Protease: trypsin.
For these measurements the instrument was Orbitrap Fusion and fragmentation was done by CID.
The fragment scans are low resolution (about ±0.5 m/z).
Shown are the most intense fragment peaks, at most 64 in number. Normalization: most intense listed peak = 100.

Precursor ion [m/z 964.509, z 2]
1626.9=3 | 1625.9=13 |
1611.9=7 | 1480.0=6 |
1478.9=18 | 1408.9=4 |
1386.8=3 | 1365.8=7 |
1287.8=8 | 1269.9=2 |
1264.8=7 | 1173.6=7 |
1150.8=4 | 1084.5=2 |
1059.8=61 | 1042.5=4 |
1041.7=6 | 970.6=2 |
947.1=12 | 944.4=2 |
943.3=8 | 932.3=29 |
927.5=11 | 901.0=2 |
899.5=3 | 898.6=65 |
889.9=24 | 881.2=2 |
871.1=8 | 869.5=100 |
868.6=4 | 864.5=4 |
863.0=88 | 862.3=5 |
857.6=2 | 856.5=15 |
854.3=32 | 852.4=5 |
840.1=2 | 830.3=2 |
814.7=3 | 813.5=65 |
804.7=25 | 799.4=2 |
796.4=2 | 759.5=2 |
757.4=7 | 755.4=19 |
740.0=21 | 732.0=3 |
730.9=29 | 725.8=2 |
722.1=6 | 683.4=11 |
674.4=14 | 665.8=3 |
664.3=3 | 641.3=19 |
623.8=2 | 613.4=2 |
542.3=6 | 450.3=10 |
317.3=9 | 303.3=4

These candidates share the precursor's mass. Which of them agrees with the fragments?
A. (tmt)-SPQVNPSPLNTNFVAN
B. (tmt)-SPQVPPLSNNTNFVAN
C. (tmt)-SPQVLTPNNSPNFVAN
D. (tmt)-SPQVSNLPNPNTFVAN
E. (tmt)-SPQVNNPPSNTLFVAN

Choice E, (tmt)-SPQVNNPPSNTLFVAN. Count the b and y ions that match: 14 for A, 11 for B, 11 for C, 11 for D and 18 for E.

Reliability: very strong, 99%
Ions assigned: 303.3: y3, 317.3: b1, 450.3: y4, 542.3: b3, 641.3: b4, 664.3: y6, 755.4: b5, 852.4: b6-NH3, 869.5: b6, 1041.7: y10-H2O, 1059.8: y10, 1150.8: b9, 1173.6: y11, 1264.8: b10, 1287.8: y12, 1365.8: b11, 1386.8: y13, 1478.9: b12, 1480.0: b12 M+1, 1611.9: y15, 1625.9: b13, 1626.9: b13 M+1